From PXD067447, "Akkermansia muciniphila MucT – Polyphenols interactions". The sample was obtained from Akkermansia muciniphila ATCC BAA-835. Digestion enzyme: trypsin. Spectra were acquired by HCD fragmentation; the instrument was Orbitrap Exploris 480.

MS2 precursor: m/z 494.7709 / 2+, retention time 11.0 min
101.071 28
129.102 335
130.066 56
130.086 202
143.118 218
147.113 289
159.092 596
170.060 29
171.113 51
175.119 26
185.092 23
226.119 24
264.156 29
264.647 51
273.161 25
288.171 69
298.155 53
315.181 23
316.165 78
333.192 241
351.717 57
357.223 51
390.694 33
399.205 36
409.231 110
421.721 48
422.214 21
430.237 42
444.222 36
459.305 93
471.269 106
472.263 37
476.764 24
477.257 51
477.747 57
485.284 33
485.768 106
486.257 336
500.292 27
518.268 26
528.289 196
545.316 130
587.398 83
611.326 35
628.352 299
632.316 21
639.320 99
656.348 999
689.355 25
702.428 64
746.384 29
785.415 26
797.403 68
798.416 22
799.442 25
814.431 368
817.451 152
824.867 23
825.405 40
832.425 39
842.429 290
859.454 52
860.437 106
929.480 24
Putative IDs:
- RSLNGQWK	confident, 99%
Mods: none | Elemental formula: C43H69N15O12 | Precursor error: +2.3 ppm | Matched intensity: 71% | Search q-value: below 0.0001 | Protein: beta-galactosidase (Amuc_0824, B2UQC2) | Organism: Akkermansia muciniphila
Fragment annotation:
101.071 28 immonium Q
129.102 335 y1-H2O
130.066 56 unknown
130.086 202 y1-NH3
143.118 218 unknown
147.113 289 y1
159.092 596 immonium W
170.060 29 unknown
171.113 51 unknown
175.119 26 unknown
185.092 23 unknown
226.119 24 unknown
264.156 29 unknown
264.647 51 b5^2+
273.161 25 unknown
288.171 69 unknown
298.155 53 unknown
315.181 23 y2-H2O
316.165 78 y2-NH3
333.192 241 y2
351.717 57 unknown
357.223 51 b3
390.694 33 unknown
399.205 36 unknown
409.231 110 unknown
421.721 48 b7^2+
422.214 21 unknown
430.237 42 unknown
444.222 36 y3-NH3
459.305 93 unknown
471.269 106 b4
472.263 37 unknown
476.764 24 unknown
477.257 51 unknown
477.747 57 unknown
485.284 33 unknown
485.768 106 parent-H2O^2+
486.257 336 parent-NH3^2+
500.292 27 a5
518.268 26 y4
528.289 196 b5
545.316 130 unknown
587.398 83 unknown
611.326 35 unknown
628.352 299 a6
632.316 21 y5
639.320 99 b6-NH3
656.348 999 b6
689.355 25 unknown
702.428 64 unknown
746.384 29 unknown
785.415 26 unknown
797.403 68 unknown
798.416 22 unknown
799.442 25 unknown
814.431 368 y7-H2O
817.451 152 unknown
824.867 23 unknown
825.405 40 b7-NH3
832.425 39 y7
842.429 290 b7
859.454 52 unknown
860.437 106 unknown
929.480 24 unknown